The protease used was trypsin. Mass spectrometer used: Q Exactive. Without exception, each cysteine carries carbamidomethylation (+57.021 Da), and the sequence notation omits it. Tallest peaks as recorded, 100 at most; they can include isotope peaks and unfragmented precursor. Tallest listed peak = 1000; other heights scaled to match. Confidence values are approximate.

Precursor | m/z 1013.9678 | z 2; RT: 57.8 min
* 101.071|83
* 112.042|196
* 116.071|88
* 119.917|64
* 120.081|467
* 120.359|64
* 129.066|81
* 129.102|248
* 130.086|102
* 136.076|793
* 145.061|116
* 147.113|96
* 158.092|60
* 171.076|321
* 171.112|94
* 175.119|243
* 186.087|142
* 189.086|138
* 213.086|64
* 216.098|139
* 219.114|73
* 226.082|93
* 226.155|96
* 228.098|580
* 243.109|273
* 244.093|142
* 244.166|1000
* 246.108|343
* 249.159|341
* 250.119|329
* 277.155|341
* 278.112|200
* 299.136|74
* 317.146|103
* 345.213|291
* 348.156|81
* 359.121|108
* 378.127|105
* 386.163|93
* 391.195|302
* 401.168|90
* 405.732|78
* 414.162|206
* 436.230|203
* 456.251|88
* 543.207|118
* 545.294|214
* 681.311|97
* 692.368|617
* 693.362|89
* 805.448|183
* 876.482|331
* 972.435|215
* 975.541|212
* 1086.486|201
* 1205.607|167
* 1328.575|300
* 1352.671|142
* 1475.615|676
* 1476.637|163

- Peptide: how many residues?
  Its length is 19 residues.

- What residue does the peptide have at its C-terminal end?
  K = lysine.

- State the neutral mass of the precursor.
  Result 2025.921 Da; calc: (m/z − 1.00728) × 2.

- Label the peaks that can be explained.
  internal-GA-CO	101.071
Imm-F	120.081
internal-GA	129.066
y1-H2O	129.102
y1-NH3	130.086
internal-SG	145.061
y1	147.113
internal-AN-CO	158.092
b2-H2O	171.076
internal-VA	171.112
internal-AN	186.087
b2	189.086
internal-SGA	216.098
internal-FA	219.114
internal-NE-H2O	226.082
y2-H2O	226.155
b3-H2O	228.098
internal-GAN	243.109
internal-NE	244.093
y2	244.166
b3	246.108
b4-H2O	299.136
b4	317.146
y3	345.213
internal-FAE	348.156
internal-NED	359.121
internal-DFD	378.127
internal-DDVA	401.168
b5-NH3	414.162
y4-H2O	456.251
b6-NH3	543.207
y5	545.294
y6	692.368
y7	805.448
y8	876.482
y9	975.541
y11	1205.607
y12	1352.671

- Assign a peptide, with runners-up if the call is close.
  TSGANEDFDDVAIFAETPK [99%]
Likely also present: LYNYFNQNYQNMFNR/2 at m/z 1014.96, with y1 175.119, b2 277.155, b3 391.195, y3 436.230, y5 681.311, y7 972.435, y8 1086.486, y10 1328.575